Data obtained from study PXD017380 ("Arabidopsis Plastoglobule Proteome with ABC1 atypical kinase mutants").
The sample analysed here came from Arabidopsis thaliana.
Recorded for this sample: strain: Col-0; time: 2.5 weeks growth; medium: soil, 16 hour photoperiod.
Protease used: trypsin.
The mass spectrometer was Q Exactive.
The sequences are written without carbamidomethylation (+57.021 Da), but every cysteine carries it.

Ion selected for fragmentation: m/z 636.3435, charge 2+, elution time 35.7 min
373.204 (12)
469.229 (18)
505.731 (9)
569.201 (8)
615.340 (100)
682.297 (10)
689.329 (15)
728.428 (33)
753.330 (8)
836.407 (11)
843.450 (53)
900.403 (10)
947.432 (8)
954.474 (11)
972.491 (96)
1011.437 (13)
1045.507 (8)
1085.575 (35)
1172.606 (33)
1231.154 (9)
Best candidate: VSIEDIPEEIK
Conf.: confident
Mods: none
Monoisotopic mass: 1270.6656 Da
Precursor mass error: +5.3 ppm
Intensity explained: 76%
Observed mass: 1270.672 Da
Termini: one end was not made by the enzyme
Fragment annotation:
  615.34 y5
  728.43 y6
  843.45 y7
  972.49 y8
  1085.58 y9
  1172.61 y10
  954.47 y8-H2O
  469.23 int IPEE